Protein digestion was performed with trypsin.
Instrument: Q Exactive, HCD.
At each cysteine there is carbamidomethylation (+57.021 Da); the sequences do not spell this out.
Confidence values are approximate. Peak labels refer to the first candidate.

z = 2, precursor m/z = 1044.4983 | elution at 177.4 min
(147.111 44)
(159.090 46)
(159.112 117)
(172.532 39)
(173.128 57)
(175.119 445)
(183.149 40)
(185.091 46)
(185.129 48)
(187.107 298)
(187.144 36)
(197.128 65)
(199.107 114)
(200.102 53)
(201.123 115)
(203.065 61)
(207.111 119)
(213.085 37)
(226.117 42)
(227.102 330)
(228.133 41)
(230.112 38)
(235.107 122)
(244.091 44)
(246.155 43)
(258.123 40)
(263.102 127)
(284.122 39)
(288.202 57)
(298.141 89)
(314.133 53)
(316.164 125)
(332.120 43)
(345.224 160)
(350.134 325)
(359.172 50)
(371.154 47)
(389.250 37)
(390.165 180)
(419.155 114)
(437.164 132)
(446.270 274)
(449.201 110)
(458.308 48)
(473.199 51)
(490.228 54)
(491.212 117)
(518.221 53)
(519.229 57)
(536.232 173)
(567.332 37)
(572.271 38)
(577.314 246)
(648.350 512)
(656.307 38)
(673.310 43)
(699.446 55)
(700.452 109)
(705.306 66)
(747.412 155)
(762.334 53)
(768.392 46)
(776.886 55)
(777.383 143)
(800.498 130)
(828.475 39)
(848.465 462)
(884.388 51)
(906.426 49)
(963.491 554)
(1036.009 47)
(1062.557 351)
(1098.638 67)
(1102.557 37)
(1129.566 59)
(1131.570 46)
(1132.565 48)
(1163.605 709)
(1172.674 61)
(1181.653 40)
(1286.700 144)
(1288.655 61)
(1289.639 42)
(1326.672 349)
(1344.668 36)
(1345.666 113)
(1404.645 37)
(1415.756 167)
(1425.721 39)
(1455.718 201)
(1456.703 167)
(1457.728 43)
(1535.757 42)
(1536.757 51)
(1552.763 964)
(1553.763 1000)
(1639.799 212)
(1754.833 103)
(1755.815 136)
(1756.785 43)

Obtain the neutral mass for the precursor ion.
2086.982 Da, where the mass equals 2 times (m/z − 1.00728).

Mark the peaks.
{"y1+ +R": 175.12, "y2+ +L": 288.20, "y3+ +T": 389.25, "y4+ +G": 446.27, "y5+ +M": 577.31, "y6+ +A": 648.35, "y7+ +V": 747.41, "y8+ +T": 848.47, "y9+ +D": 963.49, "y10+ +V": 1062.56, "y11+ +T": 1163.61, "y12+ +Y": 1326.67, "y13+ +E": 1455.72, "y14+ +P": 1552.76, "y14++": 776.89, "y15+ +S": 1639.80, "y16+ +D": 1754.83, "b2+ +VS": 187.11, "b4+ +FD": 449.20, "b5+ +S": 536.23, "b7+ +PE": 762.33, "b3-H2O+": 316.16, "b5-H2O+": 518.22, "a2+": 159.11, "int. TV-CO": 173.13, "int. SP": 185.09, "int. PE-CO": 199.11, "int. TV": 201.12, "int. DS": 203.07, "int. SF-CO": 207.11, "int. PE": 227.10, "int. SF": 235.11, "int. FD": 263.10, "int. SPE": 314.13, "int. SFD": 350.13, "int. VAMG": 359.17, "int. PEY": 390.17, "int. SFDS": 437.16, "int. PEYT": 491.21, "int. PEYTVD": 705.31, "y14+ isotope": 1553.76}

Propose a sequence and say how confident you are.
VSFDSPEYTVDTVAMGTLR [confident, 99%]

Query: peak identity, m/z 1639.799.
The annotation at m/z 1639.799 is y15+, which stands for the last 15 residues (SPEYTVDTVAMGTLR), charge 1+.

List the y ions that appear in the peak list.
y1, y2, y3, y4, y5, y6, y7, y8, y9, y10, y11, y12, y13, y14, y15 and y16.

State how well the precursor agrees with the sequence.
The theoretical value, m/z 1044.5013, yields a relative error of -2.9 ppm.